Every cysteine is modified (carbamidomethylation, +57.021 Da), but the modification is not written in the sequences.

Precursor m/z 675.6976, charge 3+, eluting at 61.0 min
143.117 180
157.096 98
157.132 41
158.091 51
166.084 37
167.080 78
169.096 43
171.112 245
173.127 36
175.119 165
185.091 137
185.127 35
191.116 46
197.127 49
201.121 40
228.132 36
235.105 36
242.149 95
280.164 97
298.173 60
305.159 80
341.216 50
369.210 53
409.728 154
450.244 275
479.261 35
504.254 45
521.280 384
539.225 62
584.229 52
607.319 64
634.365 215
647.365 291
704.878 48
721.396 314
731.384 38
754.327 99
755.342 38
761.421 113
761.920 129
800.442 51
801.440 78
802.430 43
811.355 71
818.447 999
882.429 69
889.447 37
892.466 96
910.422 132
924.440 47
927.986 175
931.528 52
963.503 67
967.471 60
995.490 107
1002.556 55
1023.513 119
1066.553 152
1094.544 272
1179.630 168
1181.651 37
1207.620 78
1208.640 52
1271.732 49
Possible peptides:
* VAAFDLDGVLALPSIAGAFR with a sodium ion in place of a proton (+21.982 Da) (unlocalised), 0.90
Observed mass: 2024.071 Da
Fragment matches: 175.119 y1, 450.244 y4, 521.280 y5, 634.365 y6, 721.396 y7, 818.447 y8, 409.728 y8(2+), 931.528 y9, 1002.556 y10, 1271.732 y13, 704.878 y14(2+), 761.421 y15(2+), 892.466 y17(2+), 927.986 y18(2+), 963.503 y19(2+), 171.112 b2, 242.149 b3, 754.327 b7, 811.355 b8, 910.422 b9, 1023.513 b10, 1094.544 b11, 1207.620 b12, 158.091 y1-NH3, 305.159 y2-NH3, 504.254 y5-NH3, 800.442 y8-H2O, 143.117 a2, 882.429 a9, 1066.553 a11, 1179.630 a12, 157.096 int. GV, 157.132 int. LA-CO, 167.080 int. PS-H2O, 173.127 int. SI-CO, 185.091 int. PS, 185.127 int. LA, 201.121 int. SI, 280.164 int. LPS-H2O, 298.173 int. LPS, 341.216 int. GVLA, 369.210 int. ALPS, 761.920 y15(2+)+i

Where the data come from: Digestion of the proteins employed trypsin. The technique used to fragment the peptides was HCD.